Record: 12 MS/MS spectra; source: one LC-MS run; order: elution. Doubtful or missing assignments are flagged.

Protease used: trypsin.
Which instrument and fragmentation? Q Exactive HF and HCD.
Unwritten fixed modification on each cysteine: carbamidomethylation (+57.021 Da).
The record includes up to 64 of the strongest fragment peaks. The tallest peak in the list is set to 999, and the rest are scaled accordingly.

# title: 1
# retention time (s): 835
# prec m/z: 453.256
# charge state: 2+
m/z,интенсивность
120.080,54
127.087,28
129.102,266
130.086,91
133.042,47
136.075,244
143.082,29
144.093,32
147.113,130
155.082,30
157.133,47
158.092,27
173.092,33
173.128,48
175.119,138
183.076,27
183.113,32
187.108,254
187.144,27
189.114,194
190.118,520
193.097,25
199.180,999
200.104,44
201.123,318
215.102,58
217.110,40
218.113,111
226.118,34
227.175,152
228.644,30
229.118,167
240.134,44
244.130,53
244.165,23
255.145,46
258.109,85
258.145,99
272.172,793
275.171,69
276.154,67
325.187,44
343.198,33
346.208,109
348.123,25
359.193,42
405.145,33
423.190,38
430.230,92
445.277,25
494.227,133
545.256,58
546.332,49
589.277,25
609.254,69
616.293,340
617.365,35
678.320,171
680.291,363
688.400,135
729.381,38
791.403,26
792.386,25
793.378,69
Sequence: DVAATVAQK selected as M+3
Certainty: 0.90
Modifications: none | Bonds covered: 6 of 8 | Neutral mass: 904.497 Da (M+3 peak) | Order not fixed by the main ion series: D1-V2, A4-T5
Fragment matches:
m/z 129.102: y1-H2O
m/z 130.086: y1-NH3
m/z 147.113: y1
m/z 187.108: a2
m/z 215.102: b2
m/z 258.145: a3
m/z 275.171: y2
m/z 346.208: y3
m/z 445.277: y4
m/z 617.365: y6
m/z 688.400: y7

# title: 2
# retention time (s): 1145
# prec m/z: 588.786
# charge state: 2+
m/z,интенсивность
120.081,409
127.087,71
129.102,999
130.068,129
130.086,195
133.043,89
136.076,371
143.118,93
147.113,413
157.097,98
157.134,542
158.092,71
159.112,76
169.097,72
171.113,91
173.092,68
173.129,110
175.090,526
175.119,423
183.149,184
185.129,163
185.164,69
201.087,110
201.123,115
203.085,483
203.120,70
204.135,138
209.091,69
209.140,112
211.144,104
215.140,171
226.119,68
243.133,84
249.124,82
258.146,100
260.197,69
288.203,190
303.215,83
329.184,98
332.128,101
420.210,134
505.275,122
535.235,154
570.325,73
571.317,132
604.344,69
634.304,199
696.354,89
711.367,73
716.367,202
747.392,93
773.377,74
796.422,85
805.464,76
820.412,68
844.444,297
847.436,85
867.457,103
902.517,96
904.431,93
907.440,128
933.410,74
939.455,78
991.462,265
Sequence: MAEPIVDSEGK selected as M+1
Certainty: 0.99
Modifications: none | Bonds covered: 8 of 10 | Neutral mass: 1175.557 Da (M+1 peak) | Order not fixed by the main ion series: M1-A2, S8-E9
Fragment matches:
m/z 129.102: y1-H2O
m/z 130.086: y1-NH3
m/z 147.113: y1
m/z 175.090: a2
m/z 203.085: b2
m/z 204.135: y2
m/z 332.128: b3
m/z 420.210: y4
m/z 535.235: y5
m/z 634.304: y6
m/z 747.392: y7
m/z 844.444: y8

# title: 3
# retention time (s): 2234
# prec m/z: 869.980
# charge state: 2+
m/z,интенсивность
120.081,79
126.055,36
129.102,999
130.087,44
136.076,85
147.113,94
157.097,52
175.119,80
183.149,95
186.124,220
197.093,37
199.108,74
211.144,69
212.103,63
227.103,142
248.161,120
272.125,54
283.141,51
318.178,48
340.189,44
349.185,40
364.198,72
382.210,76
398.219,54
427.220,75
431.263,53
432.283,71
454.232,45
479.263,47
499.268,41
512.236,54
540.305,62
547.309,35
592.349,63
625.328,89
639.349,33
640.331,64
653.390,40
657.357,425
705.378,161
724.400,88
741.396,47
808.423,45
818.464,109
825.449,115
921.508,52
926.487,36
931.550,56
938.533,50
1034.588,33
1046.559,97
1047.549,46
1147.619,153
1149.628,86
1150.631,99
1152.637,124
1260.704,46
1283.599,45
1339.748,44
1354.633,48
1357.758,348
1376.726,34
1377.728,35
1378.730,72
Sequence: VN[-17.0265]GKPLTDIIGTDALTK
Certainty: 0.70
Neutral mass: 1737.945 Da
Fragment matches:
m/z 129.102: y1-H2O
m/z 130.087: y1-NH3
m/z 147.113: y1
m/z 197.093: b2
m/z 248.161: y2
m/z 283.141: int N[-17.0265]GK
m/z 364.198: b4-H2O
m/z 382.210: b4
m/z 427.220: int PLTD
m/z 432.283: y4
m/z 479.263: b5
m/z 540.305: int PLTDI
m/z 547.309: y5
m/z 592.349: b6
m/z 653.390: int PLTDII
m/z 705.378: y7
m/z 808.423: b8
m/z 818.464: y8
m/z 921.508: b9
m/z 931.550: y9
m/z 1034.588: b10
m/z 1147.619: y11
m/z 1260.704: y12
m/z 1339.748: y13-H2O
m/z 1357.758: y13
m/z 1378.730: b14

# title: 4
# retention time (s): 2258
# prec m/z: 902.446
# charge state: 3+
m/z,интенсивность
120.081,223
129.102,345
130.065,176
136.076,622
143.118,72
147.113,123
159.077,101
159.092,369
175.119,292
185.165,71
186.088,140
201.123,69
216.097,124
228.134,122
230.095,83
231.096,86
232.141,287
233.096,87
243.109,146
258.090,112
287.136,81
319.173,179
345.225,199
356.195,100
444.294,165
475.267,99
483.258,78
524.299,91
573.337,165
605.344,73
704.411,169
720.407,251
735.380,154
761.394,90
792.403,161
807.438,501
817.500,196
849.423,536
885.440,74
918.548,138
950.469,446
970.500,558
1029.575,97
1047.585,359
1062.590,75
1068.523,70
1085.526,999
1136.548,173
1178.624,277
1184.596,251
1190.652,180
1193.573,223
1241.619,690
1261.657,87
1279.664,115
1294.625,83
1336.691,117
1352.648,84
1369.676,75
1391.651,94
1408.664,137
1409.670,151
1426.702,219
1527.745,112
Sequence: INQYNTSVYLVNTGWTGGPYGVGSR selected as M+2
Certainty: 0.98
Modifications: none | Bonds covered: 13 of 24 | Neutral mass: 2704.316 Da (M+2 peak) | Order not fixed by the main ion series: I1-N2, Y4-V11, P19-Y20, G21-V22, G23-S24
Fragment matches:
m/z 136.076: imm. Y
m/z 159.092: imm. W
m/z 175.119: y1
m/z 216.097: int TGG
m/z 228.134: b2
m/z 319.173: y3
m/z 356.195: b3
m/z 475.267: y5
m/z 735.380: y7
m/z 792.403: y8
m/z 849.423: y9
m/z 950.469: y10
m/z 1136.548: y11
m/z 1193.573: y12
m/z 1294.625: y13
m/z 1391.651: y14-NH3
m/z 1408.664: y14
m/z 1409.670: y14 M+1

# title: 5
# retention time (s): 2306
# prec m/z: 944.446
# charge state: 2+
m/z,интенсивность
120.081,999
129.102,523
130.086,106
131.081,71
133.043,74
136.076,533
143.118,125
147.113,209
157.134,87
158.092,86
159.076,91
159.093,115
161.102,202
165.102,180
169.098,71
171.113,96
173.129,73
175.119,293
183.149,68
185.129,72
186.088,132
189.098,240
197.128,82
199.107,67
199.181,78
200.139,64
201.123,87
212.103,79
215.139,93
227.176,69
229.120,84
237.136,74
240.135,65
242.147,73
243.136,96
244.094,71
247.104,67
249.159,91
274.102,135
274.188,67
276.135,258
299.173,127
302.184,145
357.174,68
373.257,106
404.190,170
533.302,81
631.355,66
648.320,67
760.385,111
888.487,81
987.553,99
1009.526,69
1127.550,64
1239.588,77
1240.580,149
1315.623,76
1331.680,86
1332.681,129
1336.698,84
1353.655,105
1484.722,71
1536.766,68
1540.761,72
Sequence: FQQMIDDFTLDSDAIK selected as M+1
Certainty: 0.85
Modifications: none | Bonds covered: 7 of 15 | Neutral mass: 1886.877 Da (M+1 peak) | Order not fixed by the main ion series: F1-Q2, M4-I5, F8-L10, S12-I15
Fragment matches:
m/z 120.081: imm. F
m/z 129.102: y1-H2O
m/z 130.086: y1-NH3
m/z 147.113: y1
m/z 274.102: int SDA
m/z 276.135: b2
m/z 404.190: b3
m/z 533.302: y5
m/z 648.320: b5
m/z 1009.526: y9
m/z 1239.588: b10

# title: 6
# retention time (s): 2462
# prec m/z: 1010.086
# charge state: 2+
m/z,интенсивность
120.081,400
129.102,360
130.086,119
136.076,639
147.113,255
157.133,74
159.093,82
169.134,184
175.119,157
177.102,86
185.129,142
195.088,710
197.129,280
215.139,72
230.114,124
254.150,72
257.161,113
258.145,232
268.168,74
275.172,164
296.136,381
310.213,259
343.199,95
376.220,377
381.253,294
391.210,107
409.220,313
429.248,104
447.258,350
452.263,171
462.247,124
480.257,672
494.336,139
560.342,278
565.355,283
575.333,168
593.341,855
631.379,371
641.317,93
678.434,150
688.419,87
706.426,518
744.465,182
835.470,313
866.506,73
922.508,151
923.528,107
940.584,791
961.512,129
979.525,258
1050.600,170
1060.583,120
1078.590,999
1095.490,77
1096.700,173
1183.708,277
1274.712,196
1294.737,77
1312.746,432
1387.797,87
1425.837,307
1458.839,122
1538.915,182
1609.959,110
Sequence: HGTLALIESGVPVIALATQK selected as M+1
Certainty: 0.99
Modifications: none | Bonds covered: 17 of 19 | Neutral mass: 2018.157 Da (M+1 peak) | Order not fixed by the main ion series: H1-G2, P12-V13
Fragment matches:
m/z 129.102: y1-H2O
m/z 130.086: y1-NH3
m/z 147.113: y1
m/z 157.133: int LA-CO
m/z 169.134: int VP-CO
m/z 185.129: int LA
m/z 195.088: b2
m/z 197.129: int VP
m/z 215.139: int TL
m/z 230.114: int TQ
m/z 254.150: int GVP
m/z 257.161: y2-H2O
m/z 258.145: y2-NH3
m/z 275.172: y2
m/z 296.136: b3
m/z 310.213: int PVI
m/z 343.199: int GTLA
m/z 376.220: y3
m/z 381.253: int PVIA
m/z 391.210: b4-H2O
m/z 409.220: b4
m/z 429.248: y4-H2O
m/z 447.258: y4
m/z 452.263: a5
m/z 462.247: b5-H2O
m/z 480.257: b5
m/z 494.336: int PVIAL
m/z 560.342: y5
m/z 575.333: b6-H2O
m/z 593.341: b6
m/z 631.379: y6
m/z 678.434: a7
m/z 688.419: b7-H2O
m/z 706.426: b7
m/z 744.465: y7
m/z 835.470: b8
m/z 922.508: b9
m/z 940.584: y9
m/z 961.512: b10-H2O
m/z 979.525: b10
m/z 1050.600: a11
m/z 1060.583: b11-H2O
m/z 1078.590: b11
m/z 1183.708: y12
m/z 1274.712: b13
m/z 1294.737: y13-H2O
m/z 1312.746: y13
m/z 1387.797: b14
m/z 1425.837: y14
m/z 1458.839: b15
m/z 1538.915: y15
m/z 1609.959: y16

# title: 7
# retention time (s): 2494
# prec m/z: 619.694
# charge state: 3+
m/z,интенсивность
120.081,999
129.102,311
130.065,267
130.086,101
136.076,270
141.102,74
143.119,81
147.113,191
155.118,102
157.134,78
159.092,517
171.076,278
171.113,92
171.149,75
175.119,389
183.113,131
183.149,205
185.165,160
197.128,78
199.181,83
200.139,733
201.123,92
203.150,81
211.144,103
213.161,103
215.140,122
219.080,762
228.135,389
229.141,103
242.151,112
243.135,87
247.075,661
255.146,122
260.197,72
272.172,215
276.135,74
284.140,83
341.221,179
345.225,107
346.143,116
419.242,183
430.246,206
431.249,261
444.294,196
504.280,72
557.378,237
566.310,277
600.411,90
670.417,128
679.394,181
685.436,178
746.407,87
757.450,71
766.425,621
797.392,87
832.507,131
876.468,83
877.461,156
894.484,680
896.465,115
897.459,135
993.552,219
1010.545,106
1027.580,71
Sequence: VLTHVNASSLFQLVVAR selected as M+3
Certainty: 0.90
Modifications: none | Bonds covered: 7 of 16 | Neutral mass: 1856.060 Da (M+3 peak) | Order not fixed by the main ion series: V1-L2, T3-L10, V15-A16
Fragment matches:
m/z 120.081: imm. F
m/z 175.119: y1
m/z 185.165: a2
m/z 213.161: b2
m/z 345.225: y3
m/z 444.294: y4
m/z 557.378: y5
m/z 685.436: y6
m/z 832.507: y7

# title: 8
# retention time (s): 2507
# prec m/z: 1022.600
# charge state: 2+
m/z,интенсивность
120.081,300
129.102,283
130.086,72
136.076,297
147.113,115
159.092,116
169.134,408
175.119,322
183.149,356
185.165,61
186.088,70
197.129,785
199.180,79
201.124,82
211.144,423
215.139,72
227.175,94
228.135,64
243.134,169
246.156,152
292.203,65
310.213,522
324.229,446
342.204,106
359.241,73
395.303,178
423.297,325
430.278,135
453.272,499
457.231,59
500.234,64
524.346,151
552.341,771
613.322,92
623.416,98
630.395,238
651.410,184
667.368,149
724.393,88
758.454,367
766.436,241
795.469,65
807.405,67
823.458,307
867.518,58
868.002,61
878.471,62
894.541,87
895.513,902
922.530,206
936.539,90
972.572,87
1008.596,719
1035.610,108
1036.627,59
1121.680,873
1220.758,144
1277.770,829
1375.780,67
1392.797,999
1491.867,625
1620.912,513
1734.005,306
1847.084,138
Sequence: VPILEVDGVIIHQSLAIAR selected as M+1
Certainty: 0.99
Modifications: none | Bonds covered: 17 of 18 | Neutral mass: 2043.185 Da (M+1 peak) | Order not fixed by the main ion series: S14-L15
Fragment matches:
m/z 169.134: a2
m/z 175.119: y1
m/z 183.149: int PI-CO
m/z 197.129: b2
m/z 199.180: int IL-CO
m/z 201.124: int SL
m/z 211.144: int PI
m/z 215.139: int LE-CO
m/z 227.175: int IL
m/z 243.134: int LE
m/z 246.156: y2
m/z 292.203: b3-H2O
m/z 310.213: b3
m/z 324.229: int PIL
m/z 342.204: int LEV
m/z 359.241: y3
m/z 395.303: a4
m/z 423.297: b4
m/z 430.278: y4
m/z 453.272: int PILE
m/z 457.231: int LEVD
m/z 524.346: a5
m/z 552.341: b5
m/z 623.416: a6
m/z 630.395: y6
m/z 651.410: b6
m/z 667.368: int PILEVD
m/z 758.454: y7
m/z 766.436: b7
m/z 823.458: b8
m/z 895.513: y8
m/z 922.530: b9
m/z 972.572: y18++
m/z 1008.596: y9
m/z 1035.610: b10
m/z 1121.680: y10
m/z 1220.758: y11
m/z 1277.770: y12
m/z 1375.780: y13-NH3
m/z 1392.797: y13
m/z 1491.867: y14
m/z 1620.912: y15
m/z 1734.005: y16
m/z 1847.084: y17

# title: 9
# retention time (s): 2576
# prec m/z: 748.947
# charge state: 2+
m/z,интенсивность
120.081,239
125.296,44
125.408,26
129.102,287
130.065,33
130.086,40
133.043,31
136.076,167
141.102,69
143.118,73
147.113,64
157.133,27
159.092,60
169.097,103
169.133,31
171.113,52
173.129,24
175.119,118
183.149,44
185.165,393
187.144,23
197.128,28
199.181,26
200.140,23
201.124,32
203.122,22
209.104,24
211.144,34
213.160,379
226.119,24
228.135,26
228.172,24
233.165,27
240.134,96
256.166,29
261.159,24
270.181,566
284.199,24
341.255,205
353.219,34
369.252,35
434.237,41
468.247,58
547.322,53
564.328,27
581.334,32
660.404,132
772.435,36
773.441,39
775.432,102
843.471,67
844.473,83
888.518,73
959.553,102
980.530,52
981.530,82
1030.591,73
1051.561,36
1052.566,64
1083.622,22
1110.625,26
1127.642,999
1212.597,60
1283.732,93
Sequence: LVGVPAALDIITTGR selected as M+1
Certainty: 0.99
Modifications: none | Bonds covered: 11 of 14 | Neutral mass: 1495.879 Da (M+1 peak) | Order not fixed by the main ion series: L1-V2, T12-G14
Fragment matches:
m/z 141.102: int PA-CO
m/z 169.097: int PA
m/z 169.133: int VP-CO
m/z 175.119: y1
m/z 185.165: a2
m/z 197.128: int VP
m/z 213.160: b2
m/z 240.134: int PAA
m/z 256.166: int VGV
m/z 270.181: b3
m/z 341.255: a4
m/z 353.219: int VGVP
m/z 369.252: b4
m/z 434.237: y4
m/z 468.247: int PAALD
m/z 547.322: y5
m/z 564.328: y11++
m/z 581.334: int PAALDI
m/z 660.404: y6
m/z 775.432: y7
m/z 888.518: y8
m/z 959.553: y9
m/z 1030.591: y10
m/z 1110.625: y11-NH3
m/z 1127.642: y11
m/z 1283.732: y13

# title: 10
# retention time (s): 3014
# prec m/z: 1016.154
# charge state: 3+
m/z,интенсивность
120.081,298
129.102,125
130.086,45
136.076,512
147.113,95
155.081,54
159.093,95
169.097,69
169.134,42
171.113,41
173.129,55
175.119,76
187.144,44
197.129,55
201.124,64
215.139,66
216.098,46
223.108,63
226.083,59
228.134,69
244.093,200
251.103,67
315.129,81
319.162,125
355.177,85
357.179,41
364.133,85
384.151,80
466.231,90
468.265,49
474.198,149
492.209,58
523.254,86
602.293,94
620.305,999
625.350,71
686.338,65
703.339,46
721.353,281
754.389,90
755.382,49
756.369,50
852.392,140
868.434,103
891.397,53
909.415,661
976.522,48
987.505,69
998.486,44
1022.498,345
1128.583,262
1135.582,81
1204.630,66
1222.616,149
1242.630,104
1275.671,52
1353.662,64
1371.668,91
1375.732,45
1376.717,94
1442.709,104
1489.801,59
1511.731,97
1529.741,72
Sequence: GLFHGIENFINEASYMSILGMTPGFGDK selected as M+1
Certainty: 0.95
Modifications: none | Bonds covered: 21 of 27 | Neutral mass: 3045.440 Da (M+1 peak) | Order not fixed by the main ion series: G1-L2, F3-I6, F9-I10, G26-D27
Fragment matches:
m/z 120.081: imm. F
m/z 129.102: y1-H2O
m/z 130.086: y1-NH3
m/z 136.076: imm. Y
m/z 147.113: y1
m/z 155.081: int PG
m/z 171.113: b2
m/z 173.129: int SI-CO
m/z 201.124: int SI
m/z 216.098: int EN-CO
m/z 223.108: int SY-CO
m/z 226.083: int EN-H2O
m/z 228.134: int IN
m/z 244.093: int EN
m/z 251.103: int SY
m/z 315.129: int NEA
m/z 319.162: y3
m/z 357.179: int IEN
m/z 466.231: y4
m/z 474.198: int PGFGD
m/z 523.254: y5
m/z 602.293: y6-H2O
m/z 620.305: y6
m/z 625.350: b6
m/z 686.338: b12++
m/z 703.339: y7-H2O
m/z 721.353: y7
m/z 754.389: b7
m/z 756.369: b14-H2O++
m/z 852.392: y8
m/z 868.434: b8
m/z 891.397: y9-H2O
m/z 909.415: y9
m/z 1022.498: y10
m/z 1128.583: b10
m/z 1135.582: y11
m/z 1222.616: y12
m/z 1242.630: b11
m/z 1353.662: y13
m/z 1371.668: b12
m/z 1442.709: b13
m/z 1511.731: b14-H2O
m/z 1529.741: b14

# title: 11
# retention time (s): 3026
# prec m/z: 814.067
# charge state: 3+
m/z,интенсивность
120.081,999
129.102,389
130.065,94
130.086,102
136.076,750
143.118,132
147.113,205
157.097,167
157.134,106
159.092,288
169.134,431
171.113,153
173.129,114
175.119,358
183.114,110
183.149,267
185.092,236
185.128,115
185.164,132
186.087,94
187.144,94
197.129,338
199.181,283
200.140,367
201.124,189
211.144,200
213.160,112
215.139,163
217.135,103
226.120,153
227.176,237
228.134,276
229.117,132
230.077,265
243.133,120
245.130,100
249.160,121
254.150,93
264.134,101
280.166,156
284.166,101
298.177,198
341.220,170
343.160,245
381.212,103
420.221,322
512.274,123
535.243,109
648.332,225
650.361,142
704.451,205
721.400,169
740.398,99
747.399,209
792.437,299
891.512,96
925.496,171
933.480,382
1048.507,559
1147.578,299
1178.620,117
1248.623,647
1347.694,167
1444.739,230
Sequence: NDIIFGIEHDMDFVAASFIQR selected as M+2
Certainty: 0.90
Modifications: none | Bonds covered: 7 of 20 | Neutral mass: 2439.179 Da (M+2 peak) | Order not fixed by the main ion series: N1-D2, I4-F13, S17-Q20
Fragment matches:
m/z 120.081: imm. F
m/z 175.119: y1
m/z 230.077: b2
m/z 343.160: b3
m/z 650.361: y5
m/z 721.400: y6
m/z 792.437: y7
m/z 891.512: y8

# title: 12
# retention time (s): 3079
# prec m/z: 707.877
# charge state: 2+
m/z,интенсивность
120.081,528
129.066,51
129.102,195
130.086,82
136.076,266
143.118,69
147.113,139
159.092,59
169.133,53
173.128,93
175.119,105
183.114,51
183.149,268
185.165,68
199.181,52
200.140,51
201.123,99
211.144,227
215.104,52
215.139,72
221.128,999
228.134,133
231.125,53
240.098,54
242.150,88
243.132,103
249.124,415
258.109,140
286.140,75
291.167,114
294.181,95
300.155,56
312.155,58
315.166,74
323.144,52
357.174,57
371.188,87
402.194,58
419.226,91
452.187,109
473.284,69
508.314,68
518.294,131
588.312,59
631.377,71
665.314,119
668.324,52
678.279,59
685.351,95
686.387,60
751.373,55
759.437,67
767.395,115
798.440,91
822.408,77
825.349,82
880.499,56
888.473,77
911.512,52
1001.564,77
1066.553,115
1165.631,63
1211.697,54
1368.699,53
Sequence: TFVDAIMQTIFK selected as M+1
Certainty: 0.99
Modifications: none | Bonds covered: 6 of 11 | Neutral mass: 1413.739 Da (M+1 peak) | Order not fixed by the main ion series: T1-F2, D4-A5, I6-Q8, T9-I10
Fragment matches:
m/z 120.081: imm. F
m/z 129.102: y1-H2O
m/z 130.086: y1-NH3
m/z 147.113: y1
m/z 221.128: a2
m/z 249.124: b2
m/z 286.140: int VDA
m/z 294.181: y2
m/z 300.155: int DAI
m/z 508.314: y4
m/z 880.499: y7
m/z 1066.553: y9
m/z 1165.631: y10